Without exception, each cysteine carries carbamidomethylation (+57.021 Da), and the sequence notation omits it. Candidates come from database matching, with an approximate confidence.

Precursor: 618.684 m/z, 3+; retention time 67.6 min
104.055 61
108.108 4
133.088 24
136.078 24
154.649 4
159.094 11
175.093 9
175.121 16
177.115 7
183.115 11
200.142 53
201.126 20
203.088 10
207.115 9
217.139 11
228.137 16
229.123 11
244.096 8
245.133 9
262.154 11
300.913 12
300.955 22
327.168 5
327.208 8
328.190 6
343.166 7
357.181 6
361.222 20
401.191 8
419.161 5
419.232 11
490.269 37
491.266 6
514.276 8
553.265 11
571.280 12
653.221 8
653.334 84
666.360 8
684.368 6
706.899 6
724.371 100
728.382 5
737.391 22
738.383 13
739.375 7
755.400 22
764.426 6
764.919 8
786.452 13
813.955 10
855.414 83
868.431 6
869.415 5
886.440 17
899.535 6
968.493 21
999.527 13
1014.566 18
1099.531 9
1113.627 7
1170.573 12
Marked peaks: 175.121 is y1 | 786.452 is y7 | 899.535 is y8 | 1014.566 is y9 | 1113.627 is y10 | 706.899 is y12++ | 764.426 is y13++ | 813.955 is y14++ | 228.137 is b2 | 327.208 is b3 | 755.400 is y13-H2O++ | 724.371 is b6-NH3 | 200.142 is a2 | 328.190 is int(IVD) | 159.094 is imm W
Possible identities:
#1 NIVDWLVDLGIEPSKR (confident, 99%)
Chemical formula: C84H136N22O25; Calculated mass: 1853.0047 Da; Matched intensity: 29%; Cleavages seen: 8 of 15; Protein match: Tyrosine--tRNA ligase (tyrS, A0A2R8A3N8); Protein positions: 353-368; Order taken from the database: N1-I2, W5-L6, G10-K15

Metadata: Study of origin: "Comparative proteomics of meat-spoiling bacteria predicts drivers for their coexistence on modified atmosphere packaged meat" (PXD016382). Proteolysis: trypsin. Peptides were fragmented with HCD and the spectra were recorded on Q Exactive HF-X.